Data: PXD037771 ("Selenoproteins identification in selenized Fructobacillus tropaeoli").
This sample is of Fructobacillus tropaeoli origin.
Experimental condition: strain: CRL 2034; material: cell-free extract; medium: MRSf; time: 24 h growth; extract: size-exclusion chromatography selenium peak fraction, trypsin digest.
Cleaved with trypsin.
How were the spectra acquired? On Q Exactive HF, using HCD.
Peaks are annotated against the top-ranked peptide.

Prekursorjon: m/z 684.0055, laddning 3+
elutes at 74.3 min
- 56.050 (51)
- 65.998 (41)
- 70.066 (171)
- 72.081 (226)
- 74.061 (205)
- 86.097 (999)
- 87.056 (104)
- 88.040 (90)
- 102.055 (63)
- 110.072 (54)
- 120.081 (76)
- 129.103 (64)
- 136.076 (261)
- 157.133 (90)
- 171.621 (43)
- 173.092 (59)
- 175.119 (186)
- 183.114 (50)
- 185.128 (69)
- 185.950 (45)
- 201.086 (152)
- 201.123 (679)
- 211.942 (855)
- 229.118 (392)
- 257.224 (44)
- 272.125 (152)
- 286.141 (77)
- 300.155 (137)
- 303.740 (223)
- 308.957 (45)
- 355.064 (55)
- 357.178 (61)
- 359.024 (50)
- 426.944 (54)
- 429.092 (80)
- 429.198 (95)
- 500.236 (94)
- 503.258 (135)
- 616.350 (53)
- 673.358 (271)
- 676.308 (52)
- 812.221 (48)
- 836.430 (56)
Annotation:
- 175.119: y1 +R
- 503.258: y4 +NVD
- 673.358: y6 +GI
- 836.430: y7 +Y
- 229.118: b2 +DL
- 300.155: b3 +A
- 429.198: b4 +E
- 500.236: b5 +A
- 88.040: a1
- 201.123: a2
- 157.133: internal LA-CO
- 173.092: internal AE-CO
- 185.128: internal LA
- 201.086: internal AE
- 272.125: internal AEA
- 286.141: internal IGD
- 357.178: internal AIGD
- 72.081: Imm-V
- 74.061: Imm-T
- 86.097: Imm-L/I
- 87.056: Imm-N
- 102.055: Imm-E
- 136.076: Imm-Y
Proposed peptide: DLAEAIGDLTNTYGINVDR (99%)
Chemical formula: C87H140N24O33; Stretches of unproven order: D1-L2, I6-T12, G14-I15, N16-D18